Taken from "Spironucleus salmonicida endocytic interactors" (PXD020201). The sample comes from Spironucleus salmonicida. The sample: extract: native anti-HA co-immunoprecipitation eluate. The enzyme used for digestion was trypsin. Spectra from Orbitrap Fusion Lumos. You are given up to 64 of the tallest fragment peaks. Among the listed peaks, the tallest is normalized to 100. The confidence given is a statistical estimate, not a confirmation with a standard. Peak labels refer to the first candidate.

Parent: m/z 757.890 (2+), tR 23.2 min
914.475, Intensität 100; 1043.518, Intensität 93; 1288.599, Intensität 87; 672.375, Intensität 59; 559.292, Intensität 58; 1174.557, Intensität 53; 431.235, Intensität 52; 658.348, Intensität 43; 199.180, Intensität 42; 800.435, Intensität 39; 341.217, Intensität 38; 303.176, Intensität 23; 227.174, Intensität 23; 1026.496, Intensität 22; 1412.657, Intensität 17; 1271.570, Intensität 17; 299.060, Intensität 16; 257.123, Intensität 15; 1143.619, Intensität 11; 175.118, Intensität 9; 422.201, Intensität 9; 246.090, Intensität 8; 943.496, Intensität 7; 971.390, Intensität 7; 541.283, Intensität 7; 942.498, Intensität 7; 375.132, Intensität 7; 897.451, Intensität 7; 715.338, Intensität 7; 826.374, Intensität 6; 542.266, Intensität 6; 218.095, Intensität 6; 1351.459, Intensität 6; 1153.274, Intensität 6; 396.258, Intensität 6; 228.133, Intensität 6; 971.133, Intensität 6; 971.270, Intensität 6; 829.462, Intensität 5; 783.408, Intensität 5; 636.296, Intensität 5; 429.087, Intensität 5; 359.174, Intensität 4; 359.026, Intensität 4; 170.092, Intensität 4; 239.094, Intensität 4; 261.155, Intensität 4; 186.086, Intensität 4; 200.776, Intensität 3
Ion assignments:
175.118: y1
199.180: a2
218.095: int NM-CO
227.174: b2
228.133: int LN
246.090: int NM
257.123: int QQ
303.176: y2
341.217: b3
359.174: int LNM
375.132: int NME
431.235: y3
541.283: y4-H2O
542.266: y4-NH3
559.292: y4
636.296: y10-NH3 2+
672.375: y5
715.338: b6
783.408: y6-NH3
800.435: y6
826.374: b7-NH3
897.451: y7-NH3
914.475: y7
1026.496: y8-NH3
1043.518: y8
1174.557: y9
1271.570: y10-NH3
1288.599: y10
Peptide: ILNMENQLQQQR
Confidence in the match: confident
Modified residues: none | Matched intensity: 82% | Taxon: Spironucleus salmonicida